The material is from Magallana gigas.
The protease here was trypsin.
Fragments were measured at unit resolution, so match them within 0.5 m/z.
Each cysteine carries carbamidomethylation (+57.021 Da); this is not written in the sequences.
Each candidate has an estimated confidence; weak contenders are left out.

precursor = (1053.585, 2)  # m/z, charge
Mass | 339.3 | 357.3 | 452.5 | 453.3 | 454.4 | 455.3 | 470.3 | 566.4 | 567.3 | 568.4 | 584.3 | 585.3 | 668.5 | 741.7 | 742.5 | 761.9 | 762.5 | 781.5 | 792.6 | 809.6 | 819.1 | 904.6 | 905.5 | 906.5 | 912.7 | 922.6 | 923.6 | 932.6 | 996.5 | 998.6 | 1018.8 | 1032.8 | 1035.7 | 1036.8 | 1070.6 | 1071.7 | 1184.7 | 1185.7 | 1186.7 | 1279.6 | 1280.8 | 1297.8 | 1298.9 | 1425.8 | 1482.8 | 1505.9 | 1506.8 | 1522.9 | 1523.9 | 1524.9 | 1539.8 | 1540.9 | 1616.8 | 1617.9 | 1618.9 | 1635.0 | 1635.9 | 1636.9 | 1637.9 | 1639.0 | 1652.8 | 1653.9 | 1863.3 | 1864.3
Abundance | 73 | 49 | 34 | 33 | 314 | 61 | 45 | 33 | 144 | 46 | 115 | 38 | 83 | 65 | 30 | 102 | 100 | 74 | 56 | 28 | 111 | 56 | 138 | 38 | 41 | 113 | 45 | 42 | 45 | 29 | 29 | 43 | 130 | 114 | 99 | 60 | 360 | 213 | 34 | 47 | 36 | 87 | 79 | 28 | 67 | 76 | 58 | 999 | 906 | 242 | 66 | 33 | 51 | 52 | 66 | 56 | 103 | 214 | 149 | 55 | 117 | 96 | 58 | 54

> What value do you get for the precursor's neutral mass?
Neutral mass = 2 × (m/z − 1.00728) = 2105.155 Da.

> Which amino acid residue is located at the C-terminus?
Residue: lysine (K).

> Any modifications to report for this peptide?
No.

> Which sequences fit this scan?
  ELNLNPQINGTMLTIPIPK, 99%

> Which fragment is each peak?
1522.9 [y14]; 1523.9 [y14 13C]; 1184.7 [y11]; 454.4 [y4]; 1636.9 [y15]; 1185.7 [y11 13C]; 1637.9 [y15 13C]; 567.3 [b5-NH3 or y5]; 905.5 [b8-NH3]; 1652.8 [b15]; 584.3 [b5]; 922.6 [b8]; 819.1 [y15++]; 1635.9 [b15-NH3]; 761.9 [y14++]; 1070.6 [y10]; 1653.9 [b15 13C]; 1297.8 [y12]; 668.5 [y6]; 1298.9 [y12 13C]; 1505.9 [y14-NH3]; 1618.9 [y15-H2O]; 1539.8 [b14]; 455.3 [y4 13C]; 1071.7 [y10 13C]; 1506.8 [y14-NH3 13C]; 1635.0 [b15-H2O]; 904.6 [b8-H2O]; 792.6 [b7-NH3]; 357.3 [y3]; 470.3 [b4]; 923.6 [b8 13C]; 996.5 [y9-NH3]; 932.6 [y17++]; 912.7 [y8]; 906.5 [b8-NH3 13C]; 585.3 [b5 13C]; 1540.9 [b14 13C]; 566.4 [b5-H2O]; 1425.8 [y13]

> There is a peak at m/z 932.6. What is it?
Identity of m/z 932.6: y17++ - the last 17 residues (NLNPQINGTMLTIPIPK), charge 2+.

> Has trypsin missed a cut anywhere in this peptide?
Zero missed sites.